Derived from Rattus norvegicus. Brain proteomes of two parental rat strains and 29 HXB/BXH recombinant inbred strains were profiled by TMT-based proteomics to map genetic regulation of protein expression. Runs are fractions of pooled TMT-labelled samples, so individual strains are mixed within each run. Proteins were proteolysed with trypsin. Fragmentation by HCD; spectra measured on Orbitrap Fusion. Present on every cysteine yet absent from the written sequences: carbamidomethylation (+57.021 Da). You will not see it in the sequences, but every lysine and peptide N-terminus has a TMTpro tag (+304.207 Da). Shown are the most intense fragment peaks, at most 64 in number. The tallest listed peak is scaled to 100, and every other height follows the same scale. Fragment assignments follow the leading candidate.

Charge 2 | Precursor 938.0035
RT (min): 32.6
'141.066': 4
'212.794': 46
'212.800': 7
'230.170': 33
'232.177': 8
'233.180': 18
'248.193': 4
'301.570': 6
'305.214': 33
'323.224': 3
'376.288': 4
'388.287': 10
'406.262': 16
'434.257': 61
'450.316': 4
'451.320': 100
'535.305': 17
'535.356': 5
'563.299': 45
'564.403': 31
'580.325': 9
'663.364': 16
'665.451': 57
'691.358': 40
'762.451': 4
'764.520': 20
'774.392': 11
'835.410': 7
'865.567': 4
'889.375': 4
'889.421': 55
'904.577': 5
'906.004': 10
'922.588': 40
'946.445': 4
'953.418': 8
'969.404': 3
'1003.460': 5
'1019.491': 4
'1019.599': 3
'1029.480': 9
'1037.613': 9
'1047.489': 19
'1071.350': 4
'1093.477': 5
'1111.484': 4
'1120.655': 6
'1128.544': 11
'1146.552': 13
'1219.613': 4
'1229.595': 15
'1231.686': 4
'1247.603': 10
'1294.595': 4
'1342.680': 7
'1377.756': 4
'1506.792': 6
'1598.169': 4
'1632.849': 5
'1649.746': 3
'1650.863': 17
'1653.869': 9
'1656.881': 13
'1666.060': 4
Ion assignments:
451.320: y1
434.257: b1
665.451: y3
889.421: b5-CH4SO
563.299: b2
922.588: y6
691.358: b3
305.214: whole tag
564.403: y2
764.520: y4
1047.489: b7-CH4SO
535.305: a2
663.364: a3
406.262: a1
1146.552: b8-CH4SO
774.392: b4-CH4SO
1247.603: b9-CH4SO
906.004: prec-CH4SO^2+
1037.613: y7
953.418: b5
1120.655: y8-CH4SO
904.577: y6-H2O
1093.477: b7-H2O
1377.756: y10-CH4SO
946.445: b6-CH4SO
1111.484: b7
865.567: y5
1019.599: y7-H2O
Potential peptides:
1. EEQM(+15.99)DGTVTLK, 99%
Modified residues: oxidation on M4; Elemental formula: C67[13C]14H137N15[15N]4O28S; Theoretical neutral mass: 1873.9952 Da; Error: -1.5 ppm; Cleavages seen: 10 of 10; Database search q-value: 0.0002; Protein match: DNA damage-binding protein 1 (Ddb1, Q9ESW0); Protein positions: 288-298; Organism: Rattus norvegicus